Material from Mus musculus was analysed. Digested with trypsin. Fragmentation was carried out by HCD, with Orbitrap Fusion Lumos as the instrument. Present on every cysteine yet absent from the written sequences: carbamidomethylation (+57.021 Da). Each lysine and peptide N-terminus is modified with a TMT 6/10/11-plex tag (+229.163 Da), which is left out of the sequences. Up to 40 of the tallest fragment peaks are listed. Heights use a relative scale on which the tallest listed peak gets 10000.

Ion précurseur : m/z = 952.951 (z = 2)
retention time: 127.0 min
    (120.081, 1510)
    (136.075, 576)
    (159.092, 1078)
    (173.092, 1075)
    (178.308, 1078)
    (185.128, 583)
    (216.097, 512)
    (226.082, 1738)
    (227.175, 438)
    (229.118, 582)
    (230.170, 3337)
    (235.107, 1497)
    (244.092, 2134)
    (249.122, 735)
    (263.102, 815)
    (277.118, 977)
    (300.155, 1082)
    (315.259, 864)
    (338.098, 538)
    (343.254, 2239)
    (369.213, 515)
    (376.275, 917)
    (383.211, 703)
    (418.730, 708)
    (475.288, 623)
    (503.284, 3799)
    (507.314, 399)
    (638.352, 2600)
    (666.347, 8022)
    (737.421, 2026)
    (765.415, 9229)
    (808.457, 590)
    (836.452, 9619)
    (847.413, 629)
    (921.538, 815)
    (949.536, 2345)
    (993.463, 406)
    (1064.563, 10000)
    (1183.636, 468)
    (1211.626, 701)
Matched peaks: 343.25 = b1, 503.28 = b2, 666.35 = b3, 765.42 = b4, 836.45 = b5, 949.54 = b6, 1064.56 = b7, 1211.63 = b8, 173.09 = y2-18, 315.26 = a1, 475.29 = a2, 638.35 = a3, 737.42 = a4, 808.46 = a5, 921.54 = a6, 1183.64 = a8, 185.13 = int. AL, 216.10 = int. EN-28, 226.08 = int. EN-18, 229.12 = int. LD, 235.11 = int. DF-28, 244.09 = int. EN, 249.12 = int. FE-28, 263.10 = int. DF, 277.12 = int. FE, 300.16 = int. ALD, 120.08 = immonium F, 136.08 = immonium Y, 230.17 = tag ion
Proposed sequence: LCYVALDFENEMAT
Probability correct: 0.99
Formula: C81[13C]4H130N17[15N]O27S2 | Calculated monoisotopic mass: 1903.8899 Da | Matched intensity: 91% | Bonds covered: 8 of 13 | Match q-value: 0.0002 | Precursor neutral mass: 1903.887 Da | Residues the ladder does not order: E9-T14